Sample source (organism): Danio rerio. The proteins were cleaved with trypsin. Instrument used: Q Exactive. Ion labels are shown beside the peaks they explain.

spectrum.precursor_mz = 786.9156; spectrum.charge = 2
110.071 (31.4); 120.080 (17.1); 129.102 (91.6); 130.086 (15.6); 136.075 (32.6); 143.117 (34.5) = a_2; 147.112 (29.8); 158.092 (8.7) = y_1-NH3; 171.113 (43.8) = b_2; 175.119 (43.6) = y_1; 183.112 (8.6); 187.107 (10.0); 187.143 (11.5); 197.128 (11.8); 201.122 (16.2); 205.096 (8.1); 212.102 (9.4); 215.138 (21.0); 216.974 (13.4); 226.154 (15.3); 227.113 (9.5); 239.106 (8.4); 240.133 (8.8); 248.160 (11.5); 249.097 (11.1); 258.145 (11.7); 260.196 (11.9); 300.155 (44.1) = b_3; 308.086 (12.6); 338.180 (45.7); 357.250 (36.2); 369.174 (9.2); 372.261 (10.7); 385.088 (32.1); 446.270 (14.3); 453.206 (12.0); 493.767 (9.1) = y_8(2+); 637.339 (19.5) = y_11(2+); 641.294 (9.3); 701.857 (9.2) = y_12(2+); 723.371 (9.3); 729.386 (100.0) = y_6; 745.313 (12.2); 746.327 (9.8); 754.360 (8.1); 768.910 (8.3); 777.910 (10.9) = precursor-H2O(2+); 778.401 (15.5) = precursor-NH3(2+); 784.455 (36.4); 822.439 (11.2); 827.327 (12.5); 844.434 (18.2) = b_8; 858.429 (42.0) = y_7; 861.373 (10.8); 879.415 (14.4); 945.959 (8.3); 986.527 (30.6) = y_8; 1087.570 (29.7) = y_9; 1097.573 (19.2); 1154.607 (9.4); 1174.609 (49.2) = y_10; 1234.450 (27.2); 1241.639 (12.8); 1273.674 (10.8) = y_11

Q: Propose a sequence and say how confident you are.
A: {"GLEVSTKEPSLQER": "almost certain, 99%"}

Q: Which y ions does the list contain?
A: y1, y6, y7, y8, y9, y10, y11 and y12.

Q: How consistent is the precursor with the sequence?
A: Computed m/z 786.9150, giving +0.7 ppm error.